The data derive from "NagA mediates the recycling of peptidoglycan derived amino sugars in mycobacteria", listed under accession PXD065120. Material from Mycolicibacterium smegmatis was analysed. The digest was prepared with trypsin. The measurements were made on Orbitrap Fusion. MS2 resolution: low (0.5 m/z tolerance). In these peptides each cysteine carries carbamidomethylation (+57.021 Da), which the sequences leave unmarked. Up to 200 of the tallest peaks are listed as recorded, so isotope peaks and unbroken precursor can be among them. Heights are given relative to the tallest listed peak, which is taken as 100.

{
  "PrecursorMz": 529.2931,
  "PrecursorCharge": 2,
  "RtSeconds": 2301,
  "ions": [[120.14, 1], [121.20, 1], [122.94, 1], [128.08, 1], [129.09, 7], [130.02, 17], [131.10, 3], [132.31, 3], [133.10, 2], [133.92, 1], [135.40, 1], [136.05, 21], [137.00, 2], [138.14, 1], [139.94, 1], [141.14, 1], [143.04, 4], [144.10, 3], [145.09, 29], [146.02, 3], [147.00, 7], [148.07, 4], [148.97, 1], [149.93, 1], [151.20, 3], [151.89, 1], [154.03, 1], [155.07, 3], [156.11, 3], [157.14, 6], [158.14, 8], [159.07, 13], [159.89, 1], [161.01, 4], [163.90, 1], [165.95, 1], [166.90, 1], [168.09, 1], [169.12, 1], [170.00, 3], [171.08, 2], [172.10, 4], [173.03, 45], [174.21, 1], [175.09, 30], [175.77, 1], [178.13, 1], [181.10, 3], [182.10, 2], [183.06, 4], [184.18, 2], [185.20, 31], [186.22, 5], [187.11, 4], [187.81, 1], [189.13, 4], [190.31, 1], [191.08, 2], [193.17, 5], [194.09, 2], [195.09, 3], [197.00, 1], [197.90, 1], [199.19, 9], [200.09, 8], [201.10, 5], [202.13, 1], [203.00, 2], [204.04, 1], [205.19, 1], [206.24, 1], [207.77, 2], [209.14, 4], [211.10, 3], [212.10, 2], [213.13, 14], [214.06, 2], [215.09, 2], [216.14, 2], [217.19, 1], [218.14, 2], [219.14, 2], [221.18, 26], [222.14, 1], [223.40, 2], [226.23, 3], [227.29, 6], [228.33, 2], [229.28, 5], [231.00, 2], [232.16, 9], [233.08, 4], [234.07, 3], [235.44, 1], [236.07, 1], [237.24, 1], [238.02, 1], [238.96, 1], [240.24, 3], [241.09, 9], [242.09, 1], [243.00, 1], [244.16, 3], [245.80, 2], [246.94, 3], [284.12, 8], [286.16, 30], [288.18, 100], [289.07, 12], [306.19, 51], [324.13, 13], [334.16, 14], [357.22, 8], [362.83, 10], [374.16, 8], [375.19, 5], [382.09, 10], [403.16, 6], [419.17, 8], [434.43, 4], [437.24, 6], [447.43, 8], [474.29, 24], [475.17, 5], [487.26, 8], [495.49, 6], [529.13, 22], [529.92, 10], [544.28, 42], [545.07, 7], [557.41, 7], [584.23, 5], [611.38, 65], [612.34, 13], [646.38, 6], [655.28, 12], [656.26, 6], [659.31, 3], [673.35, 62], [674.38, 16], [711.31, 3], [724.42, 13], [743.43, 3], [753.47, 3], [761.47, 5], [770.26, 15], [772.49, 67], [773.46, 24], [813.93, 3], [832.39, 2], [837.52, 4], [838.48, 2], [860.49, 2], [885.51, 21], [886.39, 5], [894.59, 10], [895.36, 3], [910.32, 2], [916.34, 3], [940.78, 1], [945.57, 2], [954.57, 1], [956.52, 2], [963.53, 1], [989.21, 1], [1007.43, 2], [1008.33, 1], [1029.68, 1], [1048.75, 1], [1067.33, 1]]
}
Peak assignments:
- y1, 175.09
- y2, 288.18
- y3, 403.16
- y4, 474.29
- y5, 611.38
- y6, 724.42
- y6++, 362.83
- y7, 837.52
- y8, 894.59
- b2, 221.18
- b3, 334.16
- b5, 584.23
- b6, 655.28
- b7, 770.26
- y1-H2O, 157.14
- y1-NH3, 158.14
- a2, 193.17
- a3, 306.19
- y7++ or a4, 419.17
- y4 M+1, 475.17
- y5 M+1, 612.34
- b6 M+1, 656.26
- y7 M+1, 838.48
Assignment: YGLIHADLR
Chance of being right: 99%
Mass error: +0.0 ppm
Backbone bonds with an ion: 8 of 8
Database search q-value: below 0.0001
Source protein: Aminoglycoside phosphotransferase (MSMEG_0270, A0QP47)
Protein positions: 205-213
Order not shown by the fragments: none